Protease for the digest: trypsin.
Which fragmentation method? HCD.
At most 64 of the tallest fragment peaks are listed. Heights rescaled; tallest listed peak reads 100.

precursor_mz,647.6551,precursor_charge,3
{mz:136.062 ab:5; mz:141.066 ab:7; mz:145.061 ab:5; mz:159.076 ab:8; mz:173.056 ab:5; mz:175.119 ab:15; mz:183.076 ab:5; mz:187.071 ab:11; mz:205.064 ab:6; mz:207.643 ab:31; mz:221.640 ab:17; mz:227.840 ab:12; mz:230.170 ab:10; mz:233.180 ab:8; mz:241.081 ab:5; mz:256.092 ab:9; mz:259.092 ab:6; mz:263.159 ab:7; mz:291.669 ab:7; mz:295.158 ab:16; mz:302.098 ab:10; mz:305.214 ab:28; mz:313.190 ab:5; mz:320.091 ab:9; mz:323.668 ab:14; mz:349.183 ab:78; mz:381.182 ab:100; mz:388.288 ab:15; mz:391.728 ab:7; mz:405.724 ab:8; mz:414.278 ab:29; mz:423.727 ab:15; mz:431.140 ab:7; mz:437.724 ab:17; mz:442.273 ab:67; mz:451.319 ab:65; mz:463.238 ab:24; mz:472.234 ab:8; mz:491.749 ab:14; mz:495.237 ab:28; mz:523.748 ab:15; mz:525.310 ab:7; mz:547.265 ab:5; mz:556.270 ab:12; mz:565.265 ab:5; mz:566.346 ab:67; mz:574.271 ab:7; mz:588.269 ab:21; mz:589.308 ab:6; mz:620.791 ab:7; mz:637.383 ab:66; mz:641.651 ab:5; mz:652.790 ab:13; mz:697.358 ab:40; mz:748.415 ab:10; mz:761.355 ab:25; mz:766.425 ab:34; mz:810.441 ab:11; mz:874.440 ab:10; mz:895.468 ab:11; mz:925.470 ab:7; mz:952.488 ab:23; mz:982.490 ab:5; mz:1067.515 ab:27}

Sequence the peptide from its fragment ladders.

Precursor: m/z 647.6551; charge: 3+; neutral mass: 1939.943 Da.

y series read C-terminus first; origin at water plus a proton (19.018):
y1 451.319: +432.301 = K(+304.21)
y2 566.346: +115.027 = D
y3 637.383: +71.037 = A
y4 766.425: +129.042 = E
y5 895.468: +129.043 = E
y6 952.488: +57.020 = G
y7 1067.515: +115.027 = maybe D
From the last y ion up to MH+: 873.44 = a gap that this step does not resolve

b series | from N-terminus | start H+ (1.007):
b1 442.273: +441.266 = H with the terminal +304.21
b2 589.308: +147.035 = M(+15.99)
b4 761.355: +172.047 = possibly D + G (order not shown)
b5 874.440: +113.085 = L/I

These steps get as far as [TMTpro]-HM[Oxidation]{172.047}L{115.027}GEEADK[TMTpro], leaving the gaps open. Leu and Ile weigh the same, so both are written L.

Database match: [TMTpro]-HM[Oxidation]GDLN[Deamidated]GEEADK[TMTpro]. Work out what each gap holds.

GD accounts for the 172.047 gap (calc. 172.048).
N[Deamidated] accounts for the 115.027 gap (calc. 115.027).
Its calculated mass is 1939.944 Da, and the precursor gives 1939.943.

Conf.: 99%
Fragment annotation:
451.319: y_1
566.346: y_2
637.383: y_3
766.425: y_4
895.468: y_5
952.488: y_6
1067.515: y_7
442.273: b_1
221.640: b_1++
589.308: b_2
295.158: b_2++
323.668: b_3++
761.355: b_4
381.182: b_4++
874.440: b_5
437.724: b_5++
495.237: b_6++
523.748: b_7++
588.269: b_8++
652.790: b_9++
748.415: y_4-H2O
525.310: b_2-CH4SO
697.358: b_4-CH4SO
810.441: b_5-CH4SO
925.470: b_6-CH4SO
982.490: b_7-CH4SO
414.278: a_1
641.651: parent-H2O+++
145.061: int GD-CO
159.076: int GE-CO
173.056: int GD
187.071: int GE
205.064: int M[Oxidation]G
241.081: int EE-H2O
259.092: int EE
302.098: int N[Deamidated]GE
320.091: int M[Oxidation]GD
431.140: int N[Deamidated]GEE
305.214: tag ion